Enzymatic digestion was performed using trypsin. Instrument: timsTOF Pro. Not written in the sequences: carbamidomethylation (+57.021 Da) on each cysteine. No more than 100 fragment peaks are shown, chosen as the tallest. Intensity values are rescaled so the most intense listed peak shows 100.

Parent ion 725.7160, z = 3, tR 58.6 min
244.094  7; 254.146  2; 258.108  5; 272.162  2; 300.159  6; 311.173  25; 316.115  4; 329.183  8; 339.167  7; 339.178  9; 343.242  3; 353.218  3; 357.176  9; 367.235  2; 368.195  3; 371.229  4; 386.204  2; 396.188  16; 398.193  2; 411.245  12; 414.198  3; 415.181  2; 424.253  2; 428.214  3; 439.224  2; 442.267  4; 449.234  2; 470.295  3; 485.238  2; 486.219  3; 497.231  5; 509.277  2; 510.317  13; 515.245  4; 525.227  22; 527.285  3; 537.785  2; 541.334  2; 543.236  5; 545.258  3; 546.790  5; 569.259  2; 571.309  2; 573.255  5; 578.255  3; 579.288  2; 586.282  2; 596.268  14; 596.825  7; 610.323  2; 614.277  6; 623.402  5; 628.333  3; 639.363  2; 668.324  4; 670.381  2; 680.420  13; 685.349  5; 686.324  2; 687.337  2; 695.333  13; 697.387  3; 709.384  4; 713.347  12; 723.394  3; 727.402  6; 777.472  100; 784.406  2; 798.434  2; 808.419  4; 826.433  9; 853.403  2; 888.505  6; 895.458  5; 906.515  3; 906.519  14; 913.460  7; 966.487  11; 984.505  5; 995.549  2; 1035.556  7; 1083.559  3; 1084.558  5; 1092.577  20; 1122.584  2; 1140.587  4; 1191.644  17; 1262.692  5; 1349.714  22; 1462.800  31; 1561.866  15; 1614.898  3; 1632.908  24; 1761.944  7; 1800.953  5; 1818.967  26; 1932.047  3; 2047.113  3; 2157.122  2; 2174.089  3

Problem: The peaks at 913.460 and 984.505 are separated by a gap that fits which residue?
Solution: With a residue mass of 71.037, alanine (A) matches the gap of 71.045.

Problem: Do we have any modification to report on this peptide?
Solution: No reportable modification.

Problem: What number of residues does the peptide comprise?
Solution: Its length is 22 residues.

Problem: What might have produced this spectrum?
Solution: EGGLGEAVLSAVGEEPGIVVHR
Confidence in the match: 99%

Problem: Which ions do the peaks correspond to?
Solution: 244.094: b3, 258.108: internal GEA, 272.162: internal LSA, 316.115: internal GEE, 329.183: a4, 339.167: b4-H2O, 357.176: b4, 367.235: internal PGIV, 371.229: internal AVLS, 386.204: a5, 396.188: b5-H2O, 411.245: y3, 414.198: b5, 415.181: internal VGEE, 509.277: y9-H2O(2+), 510.317: y4, 515.245: a6, 525.227: b6-H2O, 537.785: y10-H2O(2+), 543.236: b6, 546.790: y10(2+), 586.282: a7, 596.268: b7-H2O, 614.277: b7, 623.402: y5, 680.420: y6, 685.349: a8, 695.333: b8-H2O, 713.347: b8, 723.394: y14-NH3(2+), 777.472: y7, 798.434: a9, 808.419: b9-H2O, 826.433: b9, 888.505: y8-H2O, 895.458: b10-H2O, 906.515: y8, 913.460: b10, 966.487: b11-H2O, 984.505: b11, 1035.556: y9, 1083.559: b12, 1092.577: y10, 1122.584: b13-H2O, 1140.587: b13, 1191.644: y11, 1262.692: y12, 1349.714: y13, 1462.800: y14, 1561.866: y15, 1614.898: y16-H2O, 1632.908: y16, 1761.944: y17, 1800.953: y18-H2O, 1818.967: y18, 1932.047: y19

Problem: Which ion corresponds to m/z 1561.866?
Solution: The signal at m/z 1561.866 corresponds to y15, namely the last 15 residues (VLSAVGEEPGIVVHR), charge 1+.